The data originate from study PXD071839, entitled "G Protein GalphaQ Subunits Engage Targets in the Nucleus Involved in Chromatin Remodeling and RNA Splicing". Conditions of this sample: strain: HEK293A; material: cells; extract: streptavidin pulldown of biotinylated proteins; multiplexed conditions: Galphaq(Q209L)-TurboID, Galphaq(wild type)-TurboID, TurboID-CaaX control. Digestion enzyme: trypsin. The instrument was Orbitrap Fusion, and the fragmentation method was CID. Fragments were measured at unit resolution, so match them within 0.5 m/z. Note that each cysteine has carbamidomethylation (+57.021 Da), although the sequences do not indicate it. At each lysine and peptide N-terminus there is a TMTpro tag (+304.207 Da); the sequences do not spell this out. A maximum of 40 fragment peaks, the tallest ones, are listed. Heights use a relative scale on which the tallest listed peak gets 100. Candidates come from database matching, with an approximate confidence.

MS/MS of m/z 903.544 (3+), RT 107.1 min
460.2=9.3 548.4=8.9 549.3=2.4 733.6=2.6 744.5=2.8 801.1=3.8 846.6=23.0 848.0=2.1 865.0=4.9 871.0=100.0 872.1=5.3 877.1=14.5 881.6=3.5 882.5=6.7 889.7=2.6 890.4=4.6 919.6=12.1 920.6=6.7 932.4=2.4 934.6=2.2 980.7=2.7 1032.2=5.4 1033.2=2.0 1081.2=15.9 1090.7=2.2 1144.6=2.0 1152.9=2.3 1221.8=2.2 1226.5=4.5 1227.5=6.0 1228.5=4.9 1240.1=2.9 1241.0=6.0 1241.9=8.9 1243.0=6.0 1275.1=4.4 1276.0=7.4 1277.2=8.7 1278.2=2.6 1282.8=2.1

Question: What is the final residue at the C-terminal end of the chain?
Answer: Lysine, K.

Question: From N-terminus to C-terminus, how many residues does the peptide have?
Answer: 12 residues long.

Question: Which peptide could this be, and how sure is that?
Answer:
- VKT(ph)PEMIIQKPK 98%

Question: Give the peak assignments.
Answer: 548.4 = y2, 980.7 = y3, 1221.8 = y5, 733.6 = y7^2+, 846.6 = y9^2+, 744.5 = b7^2+, 801.1 = b8^2+, 865.0 = b9^2+, 1081.2 = b10^2+, 1090.7 = y4-18, 919.6 = b3-98, 460.2 = b3-98^2+, 1032.2 = b10-98^2+, 871.0 = p-98^3+, 549.3 = y2 isotope, 920.6 = b3-98 isotope

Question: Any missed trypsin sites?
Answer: Yes, 1; the enzyme did not cut after K2.

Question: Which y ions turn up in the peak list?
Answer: y2, y3, y5, y7 and y9.

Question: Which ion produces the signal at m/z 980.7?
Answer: The m/z 980.7 peak is y3, meaning the last 3 residues (KPK), charge 1+.